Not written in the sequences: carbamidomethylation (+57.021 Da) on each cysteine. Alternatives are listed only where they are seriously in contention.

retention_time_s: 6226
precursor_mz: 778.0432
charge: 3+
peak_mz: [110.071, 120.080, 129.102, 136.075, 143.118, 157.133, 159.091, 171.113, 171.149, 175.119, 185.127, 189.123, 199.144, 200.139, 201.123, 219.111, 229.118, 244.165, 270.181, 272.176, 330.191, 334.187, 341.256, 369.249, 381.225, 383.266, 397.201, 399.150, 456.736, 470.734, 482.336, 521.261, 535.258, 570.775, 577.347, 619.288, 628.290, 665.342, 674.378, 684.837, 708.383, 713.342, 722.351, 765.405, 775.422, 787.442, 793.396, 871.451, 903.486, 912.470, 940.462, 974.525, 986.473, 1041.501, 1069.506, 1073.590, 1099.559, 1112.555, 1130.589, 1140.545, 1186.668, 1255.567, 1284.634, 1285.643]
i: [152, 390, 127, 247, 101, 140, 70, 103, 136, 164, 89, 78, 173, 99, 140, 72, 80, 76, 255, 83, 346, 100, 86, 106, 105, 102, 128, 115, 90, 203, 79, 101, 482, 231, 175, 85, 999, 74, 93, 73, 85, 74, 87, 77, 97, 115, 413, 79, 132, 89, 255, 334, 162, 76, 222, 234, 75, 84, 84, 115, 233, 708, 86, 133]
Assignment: LAFADAQACVADIDYMPVHPK
Chance of being right: 0.90
Modified residues: only the fixed ones
Formula: C104H158N26O31S2
Calculated monoisotopic mass: 2331.1028 Da
Error: +2.1 ppm
Share of listed intensity explained: 19%
Taxon: Mycobacterium tuberculosis
Residues the ladder does not order: L1-A2, F3-V10, A11-D12, P17-V18, P20-K21
Marked peaks: 120.080 = Imm-F, 136.075 = Imm-Y, 577.347 = y5, 986.473 = y8, 110.071 = Imm-H, 157.133 = a2, 1285.643 = y11, 129.102 = y1-H2O, 381.225 = y3, 185.127 = b2, 708.383 = y6, 871.451 = y7, 244.165 = y2, 1099.559 = y9

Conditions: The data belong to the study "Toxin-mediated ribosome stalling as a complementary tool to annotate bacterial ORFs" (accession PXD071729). Organism(s): Mycobacterium tuberculosis H37Rv. enzyme=trypsin. Data acquired on Orbitrap Eclipse.